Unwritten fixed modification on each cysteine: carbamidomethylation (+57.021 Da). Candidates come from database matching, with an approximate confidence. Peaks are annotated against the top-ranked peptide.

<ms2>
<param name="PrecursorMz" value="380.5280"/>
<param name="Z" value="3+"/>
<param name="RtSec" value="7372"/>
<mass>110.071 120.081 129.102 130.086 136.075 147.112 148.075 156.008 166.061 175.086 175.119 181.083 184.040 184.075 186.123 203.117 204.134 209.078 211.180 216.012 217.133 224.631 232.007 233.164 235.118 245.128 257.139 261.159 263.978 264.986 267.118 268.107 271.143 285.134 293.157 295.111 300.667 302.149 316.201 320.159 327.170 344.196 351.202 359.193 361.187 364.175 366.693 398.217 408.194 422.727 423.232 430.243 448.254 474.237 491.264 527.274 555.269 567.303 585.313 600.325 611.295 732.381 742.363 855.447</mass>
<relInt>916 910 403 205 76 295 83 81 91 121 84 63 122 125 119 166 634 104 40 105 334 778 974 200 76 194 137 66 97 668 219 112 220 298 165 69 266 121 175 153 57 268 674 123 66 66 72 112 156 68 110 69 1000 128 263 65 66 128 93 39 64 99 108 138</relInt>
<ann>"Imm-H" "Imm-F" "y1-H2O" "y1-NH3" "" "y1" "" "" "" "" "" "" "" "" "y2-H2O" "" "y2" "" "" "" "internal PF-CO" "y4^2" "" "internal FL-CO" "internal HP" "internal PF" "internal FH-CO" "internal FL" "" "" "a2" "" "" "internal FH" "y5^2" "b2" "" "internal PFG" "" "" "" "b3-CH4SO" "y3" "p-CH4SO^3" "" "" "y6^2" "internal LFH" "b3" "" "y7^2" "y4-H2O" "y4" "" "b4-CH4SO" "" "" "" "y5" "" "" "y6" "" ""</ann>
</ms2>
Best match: M(ox)FLFHPFGK [0.99]
Precursor mass error: -1.1 ppm
Neutral mass: 1138.562 Da
Order not fixed by the main ion series: M1-F2

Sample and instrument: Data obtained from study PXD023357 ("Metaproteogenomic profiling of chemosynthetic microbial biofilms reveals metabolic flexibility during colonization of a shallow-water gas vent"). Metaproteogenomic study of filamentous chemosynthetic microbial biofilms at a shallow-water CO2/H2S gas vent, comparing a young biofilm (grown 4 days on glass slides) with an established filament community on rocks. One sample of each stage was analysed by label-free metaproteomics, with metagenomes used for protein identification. Proteins extracted in Laemmli buffer with DTT, sonication, 95 °C, then urea; SDS-PAGE in-gel tryptic digest; label-free nanoLC-MS/MS on C18 with Q Exactive HF, data-dependent top-20 HCD; X!Tandem search against metagenomes. Experimental condition: organism: microbial mat metagenome (Epsilon- and Gammaproteobacteria); material: filamentous microbial biofilm; setting: shallow-water marine gas vent, about 3 m depth; extract: total protein, Laemmli buffer and urea, in-gel trypsin digest; method: label-free nanoLC-MS/MS, C18, Q Exactive HF, data-dependent acquisition. The protein sample was treated with trypsin for digestion.